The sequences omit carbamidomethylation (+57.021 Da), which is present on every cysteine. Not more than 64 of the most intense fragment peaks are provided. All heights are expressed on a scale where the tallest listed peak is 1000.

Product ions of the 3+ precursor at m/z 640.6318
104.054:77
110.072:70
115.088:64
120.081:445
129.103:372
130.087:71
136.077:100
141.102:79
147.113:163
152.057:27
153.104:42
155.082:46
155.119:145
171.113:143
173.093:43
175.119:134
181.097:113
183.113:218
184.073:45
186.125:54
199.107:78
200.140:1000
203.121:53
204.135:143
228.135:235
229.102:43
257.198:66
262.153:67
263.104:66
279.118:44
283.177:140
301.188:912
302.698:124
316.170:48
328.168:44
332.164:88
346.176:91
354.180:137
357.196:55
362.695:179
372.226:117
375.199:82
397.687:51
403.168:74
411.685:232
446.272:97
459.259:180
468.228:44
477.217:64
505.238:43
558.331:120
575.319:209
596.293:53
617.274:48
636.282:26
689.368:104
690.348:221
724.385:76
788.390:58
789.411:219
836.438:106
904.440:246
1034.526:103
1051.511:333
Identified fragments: 104.054: M immonium, 120.081: F immonium, 129.103: b2(2+), 130.087: y1-17, 147.113: y1, 186.125: y2-18, 204.135: y2, 257.198: b2, 283.177: y3-18, 301.188: y3, 328.168: internal PTF-18, 346.176: internal PTF, 372.226: y4, 459.259: y5, 477.217: internal PTFM, 558.331: y6, 689.368: y7, 788.390: b7-98, 836.438: y8
Possible identities: {"KKSS(+79.97)PMM(+15.99)PTFMVSAPGK": "40%", "KKSS(+79.97)PM(+15.99)MPTFMVSAPGK": "40%", "KKS(+79.97)SPMM(+15.99)PTFMVSAPGK": "15%"}
Neutral mass: 1918.874 Da

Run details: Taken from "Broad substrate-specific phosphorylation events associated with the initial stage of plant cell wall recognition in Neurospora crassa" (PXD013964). Source species: Neurospora crassa. Experimental condition: strain: FGSC 2489; genotype: wild type; medium: Vogel's salts, pre-grown on 2% sucrose; treatment: cellobiose; dose: 0.5%; time: 2 minute; extract: IMAC phosphopeptide enrichment. Mass spectrometer: Q Exactive.